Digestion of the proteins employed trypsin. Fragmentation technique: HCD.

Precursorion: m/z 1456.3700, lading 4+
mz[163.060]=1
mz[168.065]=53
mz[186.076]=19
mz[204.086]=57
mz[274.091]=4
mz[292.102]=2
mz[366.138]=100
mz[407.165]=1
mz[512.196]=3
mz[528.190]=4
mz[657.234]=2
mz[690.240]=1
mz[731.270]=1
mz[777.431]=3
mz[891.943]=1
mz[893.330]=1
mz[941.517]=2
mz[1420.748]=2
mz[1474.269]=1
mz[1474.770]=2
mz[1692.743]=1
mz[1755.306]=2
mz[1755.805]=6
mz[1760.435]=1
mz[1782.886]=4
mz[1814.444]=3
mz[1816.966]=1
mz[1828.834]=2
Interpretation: unidentified